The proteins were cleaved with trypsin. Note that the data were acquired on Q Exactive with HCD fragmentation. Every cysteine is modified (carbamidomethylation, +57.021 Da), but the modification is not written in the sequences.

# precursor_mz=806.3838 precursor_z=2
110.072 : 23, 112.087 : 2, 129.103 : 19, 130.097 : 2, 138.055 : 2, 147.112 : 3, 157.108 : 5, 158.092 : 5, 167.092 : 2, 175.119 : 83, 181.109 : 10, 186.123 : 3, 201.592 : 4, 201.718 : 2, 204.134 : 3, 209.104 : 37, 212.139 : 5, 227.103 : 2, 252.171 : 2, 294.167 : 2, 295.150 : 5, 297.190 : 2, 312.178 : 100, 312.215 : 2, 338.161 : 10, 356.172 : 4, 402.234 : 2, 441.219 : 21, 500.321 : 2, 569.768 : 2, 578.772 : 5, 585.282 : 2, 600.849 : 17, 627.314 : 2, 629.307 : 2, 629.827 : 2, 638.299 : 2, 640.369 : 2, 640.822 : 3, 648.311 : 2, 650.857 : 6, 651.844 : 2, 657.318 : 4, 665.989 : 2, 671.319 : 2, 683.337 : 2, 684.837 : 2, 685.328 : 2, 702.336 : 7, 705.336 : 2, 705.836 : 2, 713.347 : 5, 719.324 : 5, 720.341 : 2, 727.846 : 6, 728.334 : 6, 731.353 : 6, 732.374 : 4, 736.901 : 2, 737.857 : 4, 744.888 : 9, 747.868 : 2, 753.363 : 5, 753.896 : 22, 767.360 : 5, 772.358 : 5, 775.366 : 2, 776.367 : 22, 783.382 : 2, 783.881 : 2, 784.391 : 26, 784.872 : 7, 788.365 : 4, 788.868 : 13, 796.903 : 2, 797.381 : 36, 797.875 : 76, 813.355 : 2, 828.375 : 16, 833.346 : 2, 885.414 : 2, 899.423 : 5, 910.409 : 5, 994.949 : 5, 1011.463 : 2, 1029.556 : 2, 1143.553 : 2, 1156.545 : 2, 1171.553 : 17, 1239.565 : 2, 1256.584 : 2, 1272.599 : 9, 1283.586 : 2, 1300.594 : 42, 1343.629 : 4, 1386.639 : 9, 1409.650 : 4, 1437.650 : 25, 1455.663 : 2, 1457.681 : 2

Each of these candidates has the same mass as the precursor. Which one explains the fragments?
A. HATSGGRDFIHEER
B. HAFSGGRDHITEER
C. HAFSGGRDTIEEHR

Answer: C

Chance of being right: 0.99
Assigned peaks:
175.12 y1
312.18 y2
441.22 y3
784.39 y6
899.42 y7
585.28 y10 2+
702.34 y12 2+
737.86 y13 2+
209.10 b2
356.17 b3
713.35 b7
828.38 b8
1171.55 b11
1300.59 b12
1437.65 b13
719.32 b13 2+
157.11 y1-H2O
158.09 y1-NH3
294.17 y2-H2O
295.15 y2-NH3
1239.57 y11-NH3
1386.64 y12-NH3
1457.68 y13-NH3
338.16 b3-H2O
181.11 a2
1143.55 a11
1272.60 a12
1409.65 a13
797.38 precursor-H2O 2+
797.88 precursor-NH3 2+
110.07 imm H
112.09 imm R-NH3